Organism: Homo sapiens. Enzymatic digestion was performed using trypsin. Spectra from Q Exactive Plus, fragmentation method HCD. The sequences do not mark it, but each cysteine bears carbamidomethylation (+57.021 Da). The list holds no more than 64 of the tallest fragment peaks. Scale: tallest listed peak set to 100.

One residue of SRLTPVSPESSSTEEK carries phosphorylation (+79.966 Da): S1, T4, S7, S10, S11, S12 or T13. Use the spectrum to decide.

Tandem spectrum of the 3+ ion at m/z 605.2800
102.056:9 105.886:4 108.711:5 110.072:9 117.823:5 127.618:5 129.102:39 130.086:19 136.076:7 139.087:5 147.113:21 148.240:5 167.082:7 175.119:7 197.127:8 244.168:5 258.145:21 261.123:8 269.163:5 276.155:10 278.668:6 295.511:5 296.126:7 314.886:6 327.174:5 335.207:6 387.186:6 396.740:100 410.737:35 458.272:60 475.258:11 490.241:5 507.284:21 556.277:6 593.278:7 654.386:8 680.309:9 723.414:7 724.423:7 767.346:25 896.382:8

b4 at 458.272 and b6 at 654.386 will fit S7 but will not fit T4. Placement on S7 fits y7 at 767.346 and y8 at 896.382; placement on S10 does not. There is a fit between y7 at 767.346 and y8 at 896.382 and S7, and none between y7 at 767.346 and y8 at 896.382 and S11. S7 bears the modification, and the peptide is SRLTPVS(ph)PESSSTEEK.

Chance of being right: 99%
Matched peaks: y1 = 147.113, y2 = 276.155, y5 = 593.278, y6 = 680.309, y7 = 767.346, y8 = 896.382, b4 = 458.272, b6 = 654.386, y1-H2O = 129.102, y1-NH3 = 130.086, y2-H2O = 258.145, y3-H2O = 387.186, b5-H2O^2+ = 269.163, b7-H3PO4 = 723.414, b8-H3PO4^2+ = 410.737, b9-H3PO4^2+ = 475.258, int. PV = 197.127, imm. E = 102.056